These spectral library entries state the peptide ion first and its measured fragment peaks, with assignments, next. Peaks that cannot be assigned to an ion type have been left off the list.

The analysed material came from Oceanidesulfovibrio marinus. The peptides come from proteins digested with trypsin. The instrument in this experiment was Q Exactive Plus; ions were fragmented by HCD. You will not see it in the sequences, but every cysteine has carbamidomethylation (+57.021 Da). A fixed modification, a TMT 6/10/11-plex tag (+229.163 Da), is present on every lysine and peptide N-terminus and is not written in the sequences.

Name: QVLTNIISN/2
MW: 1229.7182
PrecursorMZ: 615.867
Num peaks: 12
133.061 41 y_1
203.066 42 y_2-NH3
220.093 70 y_2
230.170 46 tag ion
358.228 10 b_1
457.297 21 b_2
570.381 24 b_3
671.429 14 b_4
785.472 100 b_5
856.481 42 y_8-NH3
898.555 61 b_6
1011.640 15 b_7
Confidence: high
Other candidates: QVLTNLISN (very low)

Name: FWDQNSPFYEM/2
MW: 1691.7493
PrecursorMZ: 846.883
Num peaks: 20
120.081 31 imm(F)
136.076 100 imm(Y)
150.058 21 y_1
159.092 8 imm(W)
230.170 73 tag ion
261.090 49 y_2-H2O
332.160 8 internal SPF
377.239 18 b_1
408.191 24 internal PFY
537.234 12 internal PFYE
563.318 16 b_2
678.345 43 b_3
686.284 9 y_5
806.403 27 b_4
920.447 35 b_5
979.483 19 a_6
989.467 22 b_6-H2O
1007.479 53 b_6
1223.600 12 a_8
1251.599 21 b_8
Confidence: very high

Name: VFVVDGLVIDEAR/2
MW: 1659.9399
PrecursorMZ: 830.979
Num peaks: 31
120.081 18 imm(F)
158.092 8 y_1-NH3
175.119 47 y_1
229.129 10 y_2-NH3
230.170 100 tag ion
245.076 5 internal DE
246.155 80 y_2
301.243 50 a_1
329.238 95 b_1
375.197 83 y_3
476.306 54 b_2
490.225 8 y_4
547.380 8 a_3
575.375 42 b_3
603.308 6 y_5
674.443 18 b_4
702.378 6 y_6
789.470 66 b_5
821.975 8 precursor-H2O(2+)
846.494 10 b_6
872.482 83 y_8
959.576 25 b_7
987.511 17 y_9
1058.641 17 b_8
1086.577 28 y_10
1171.727 7 b_9
1185.644 20 y_11
1286.752 21 b_10
1332.713 49 y_12
1415.797 8 b_11
1486.826 5 b_12
Confidence: very high

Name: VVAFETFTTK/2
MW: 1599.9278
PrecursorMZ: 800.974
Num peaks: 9
120.081 5 imm(F)
230.170 100 tag ion
301.243 8 a_1
329.238 19 b_1
376.275 74 y_1
428.307 15 b_2
499.343 5 b_3
955.532 4 y_6
1272.710 6 y_9
Confidence: very high